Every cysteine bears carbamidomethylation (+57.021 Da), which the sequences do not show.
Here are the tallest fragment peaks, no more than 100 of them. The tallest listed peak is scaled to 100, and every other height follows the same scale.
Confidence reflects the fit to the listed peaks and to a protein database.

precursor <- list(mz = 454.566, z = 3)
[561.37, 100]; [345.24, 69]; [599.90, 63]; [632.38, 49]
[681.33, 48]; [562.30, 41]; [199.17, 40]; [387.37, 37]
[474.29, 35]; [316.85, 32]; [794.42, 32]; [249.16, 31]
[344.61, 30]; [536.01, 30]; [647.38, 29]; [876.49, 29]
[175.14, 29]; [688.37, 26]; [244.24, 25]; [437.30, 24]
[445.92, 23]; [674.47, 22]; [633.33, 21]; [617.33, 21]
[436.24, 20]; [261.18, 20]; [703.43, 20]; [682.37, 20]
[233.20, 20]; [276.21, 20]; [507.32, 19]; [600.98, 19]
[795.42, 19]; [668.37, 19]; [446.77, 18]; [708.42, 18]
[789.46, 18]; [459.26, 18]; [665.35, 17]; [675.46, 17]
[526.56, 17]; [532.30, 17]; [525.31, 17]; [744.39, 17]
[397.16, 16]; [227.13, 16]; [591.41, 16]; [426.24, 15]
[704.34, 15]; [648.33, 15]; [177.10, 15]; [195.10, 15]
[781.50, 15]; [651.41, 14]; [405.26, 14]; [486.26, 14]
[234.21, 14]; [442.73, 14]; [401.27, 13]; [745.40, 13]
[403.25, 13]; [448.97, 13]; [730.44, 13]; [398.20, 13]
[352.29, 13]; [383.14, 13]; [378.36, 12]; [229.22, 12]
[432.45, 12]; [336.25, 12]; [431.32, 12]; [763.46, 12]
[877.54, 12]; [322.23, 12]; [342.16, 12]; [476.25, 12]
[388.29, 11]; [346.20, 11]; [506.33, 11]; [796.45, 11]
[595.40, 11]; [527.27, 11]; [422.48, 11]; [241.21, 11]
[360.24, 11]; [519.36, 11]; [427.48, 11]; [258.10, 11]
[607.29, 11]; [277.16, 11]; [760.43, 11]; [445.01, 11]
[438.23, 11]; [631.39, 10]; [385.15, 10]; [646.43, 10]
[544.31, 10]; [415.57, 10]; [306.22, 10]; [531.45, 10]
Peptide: YKGHSDISEGLR
Assignment confidence: 99%
Molecular formula: C58H92N18O20
Matched intensity: 27%
Backbone bonds with an ion: 10 of 11
Measured neutral mass: 1360.676 Da
Stretches of unproven order: G10-L11
Peaks accounted for:
561.37 y5
345.24 y3
599.90 y11 2+
562.30 y5 13C
474.29 y4
536.01 y10 2+
876.49 y8
175.14 y1
688.37 b6
674.47 y6
507.32 y9 2+
789.46 y7
486.26 b4
401.27 b7 2+
877.54 y8 13C
544.31 y5-NH3

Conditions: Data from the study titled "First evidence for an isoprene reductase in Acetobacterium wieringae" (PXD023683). Sample details: organism: enrichment culture (Acetobacterium wieringae and Comamonas sp.); material: cells; medium: H2/bicarbonate minimal medium; treatment: isoprene; time: 10 days. The protease used was trypsin. The mass spectrometer used was Orbitrap Fusion Lumos, with HCD as the fragmentation method. The fragment scans are low resolution (about ±0.5 m/z).